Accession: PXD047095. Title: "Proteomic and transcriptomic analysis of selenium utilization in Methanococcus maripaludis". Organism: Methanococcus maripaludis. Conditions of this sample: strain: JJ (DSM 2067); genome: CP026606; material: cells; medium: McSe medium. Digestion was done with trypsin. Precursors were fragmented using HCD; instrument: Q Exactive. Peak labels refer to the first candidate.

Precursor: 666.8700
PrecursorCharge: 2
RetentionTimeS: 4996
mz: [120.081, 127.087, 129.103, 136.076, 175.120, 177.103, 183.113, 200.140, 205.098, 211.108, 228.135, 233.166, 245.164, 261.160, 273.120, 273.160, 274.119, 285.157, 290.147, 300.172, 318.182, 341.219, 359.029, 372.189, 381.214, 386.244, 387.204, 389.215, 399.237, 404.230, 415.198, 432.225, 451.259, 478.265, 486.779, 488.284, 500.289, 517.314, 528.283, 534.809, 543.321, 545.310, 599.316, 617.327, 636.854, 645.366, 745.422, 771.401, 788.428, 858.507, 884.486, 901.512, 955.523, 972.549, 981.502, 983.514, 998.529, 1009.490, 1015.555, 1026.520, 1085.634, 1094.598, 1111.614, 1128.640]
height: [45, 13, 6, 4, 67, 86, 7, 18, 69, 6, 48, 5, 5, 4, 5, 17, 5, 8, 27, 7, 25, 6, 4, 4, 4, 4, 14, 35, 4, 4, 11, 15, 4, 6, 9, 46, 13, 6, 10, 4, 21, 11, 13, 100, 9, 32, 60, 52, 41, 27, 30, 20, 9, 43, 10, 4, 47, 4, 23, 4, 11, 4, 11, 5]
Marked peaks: y1 +R = 175.120; y2 +D = 290.147; y3 +V = 389.215; y4 +V = 488.284; y5 +E = 617.327; y6 +K(+43.01) = 788.428; y7 +L = 901.512; y7 2+ = 451.259; y8 +N = 1015.555; y9 +L = 1128.640; b2 +GF = 205.098; b3 +L = 318.182; b4 +N = 432.225; b5 +L = 545.310; y2-NH3 = 273.120; y3-NH3 = 372.189; y5-H2O = 599.316; y6-NH3 = 771.401; y7-NH3 = 884.486; y8-NH3 = 998.529; y9-NH3 = 1111.614; b3-H2O = 300.172; b4-NH3 = 415.198; b5-NH3 = 528.283; a2 = 177.103; a4 = 404.230; a5 = 517.314; internal LN-CO = 200.140; internal LN = 228.135; internal FL-CO = 233.166; internal FL = 261.160; internal LNL = 341.219; internal NLK(+43.01) = 399.237; imm F = 120.081
Interpretation: GFLNLK(+43.01)EVVDR (0.90)
Molecular formula: C59H97N17O18
Cleavages seen: 9 of 10
Source protein: Phenylalanine--tRNA ligase alpha subunit (pheS, Q6LX56)
Position in protein: 166-176
Measured neutral mass: 1331.725 Da